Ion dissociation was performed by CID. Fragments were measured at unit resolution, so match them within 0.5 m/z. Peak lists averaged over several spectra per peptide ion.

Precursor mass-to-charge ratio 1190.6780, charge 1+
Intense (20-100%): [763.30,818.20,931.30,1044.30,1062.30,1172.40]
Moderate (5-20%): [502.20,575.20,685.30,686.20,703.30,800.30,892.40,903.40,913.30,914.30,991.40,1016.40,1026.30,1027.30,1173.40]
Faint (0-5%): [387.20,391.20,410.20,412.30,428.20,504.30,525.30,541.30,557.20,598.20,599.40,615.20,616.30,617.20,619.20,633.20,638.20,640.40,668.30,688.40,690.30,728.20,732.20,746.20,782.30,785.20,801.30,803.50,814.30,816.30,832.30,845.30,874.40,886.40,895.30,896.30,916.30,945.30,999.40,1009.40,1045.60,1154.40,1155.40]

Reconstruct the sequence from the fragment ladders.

At charge 1+, a precursor m/z of 1190.6780 gives a neutral mass of 1189.671 Da.

y-ion ladder, read starting at the C-terminus, from H2O plus a proton (19.018):
y(n) 763.30: +744.28 = residues not identified by this step
y(n) 892.40: +129.10 = E
y(n) 991.40: +99.00 = V
y(n) 1062.30: +70.90 = A
Remainder from the last y ion to MH+: 128.38 = K/Q

b ladder, read from the N-terminal end, beginning with a proton (1.007):
b(n) 703.30: +702.29 = residues not identified by this step
b(n) 818.20: +114.90 = D
b(n) 931.30: +113.10 = L/I
b(n) 1044.30: +113.00 = L/I
Beyond the last b ion, up to the whole peptide (MH+, less water): 128.37 = K/Q

Joining the ladders at b 703.30 and y 763.30: 274.91 = a gap (could be F + K/Q, or K/Q + M(+15.99), in either order)

Sequence with mass gaps: (K/Q)AVE(274.91 Da)DLL(K/Q). L is written for L/I.

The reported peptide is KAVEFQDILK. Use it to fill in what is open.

- FQ: calculated 275.127, observed 274.91
Peptide mass: 1189.671 Da (calculated).

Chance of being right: 99%
Explained peaks: b6 at 703.30, y6 at 763.30, b7-H2O at 800.30, b7-H2O+i at 801.30, b7 at 818.20, y7 at 892.40, b8-H2O at 913.30, b8-H2O+i at 914.30, b8 at 931.30, y8 at 991.40, a9 at 1016.40, b9-H2O at 1026.30, b9-H2O+i at 1027.30, b9 at 1044.30, y9 at 1062.30, prec-H2O at 1172.40